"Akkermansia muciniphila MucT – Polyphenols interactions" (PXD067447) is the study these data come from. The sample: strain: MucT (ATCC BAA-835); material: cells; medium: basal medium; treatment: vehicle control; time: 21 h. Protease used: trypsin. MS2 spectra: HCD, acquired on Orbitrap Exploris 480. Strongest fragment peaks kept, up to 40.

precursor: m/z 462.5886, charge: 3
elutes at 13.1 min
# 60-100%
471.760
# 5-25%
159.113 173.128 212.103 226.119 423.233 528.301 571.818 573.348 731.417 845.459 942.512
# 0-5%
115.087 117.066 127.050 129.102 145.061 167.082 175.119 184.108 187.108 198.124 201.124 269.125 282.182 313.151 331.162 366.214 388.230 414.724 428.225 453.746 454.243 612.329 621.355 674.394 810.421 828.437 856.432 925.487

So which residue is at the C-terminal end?
Arginine (R)

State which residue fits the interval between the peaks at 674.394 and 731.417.
gap=57.023; residue=glycine (G); residue mass=57.021

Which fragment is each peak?
175.12 = y1 +R, 388.23 = y3 +NV, 573.35 = y5 +GK, 674.39 = y6 +T, 731.42 = y7 +G, 366.21 = y7++, 845.46 = y8 +N, 423.23 = y8++, 942.51 = y9 +P, 471.76 = y9++, 528.30 = y10++ +L, 571.82 = y11++ +S, 621.36 = y12++ +V, 145.06 = b2 +GS, 331.16 = b4 +VS, 828.44 = y8-NH3, 414.72 = y8-NH3++, 925.49 = y9-NH3, 127.05 = b2-H2O, 226.12 = b3-H2O, 313.15 = b4-H2O, 117.07 = a2, 159.11 = internal-SV-CO, 173.13 = internal-SL-CO, 184.11 = internal-PN-CO, 187.11 = internal-SV, 201.12 = internal-SL, 212.10 = internal-PN, 269.13 = internal-PNG

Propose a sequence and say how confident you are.
GSVSLPNGTGKNVR
Conf.: almost certain, 99%

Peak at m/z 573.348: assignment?
m/z 573.348 is identified as y5, representing the last 5 residues (GKNVR), charge 1+.

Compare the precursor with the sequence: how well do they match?
theoretical_mz=462.5880; error=+1.2 ppm.

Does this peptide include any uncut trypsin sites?
1, namely after K11.

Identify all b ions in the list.
b2 and b4.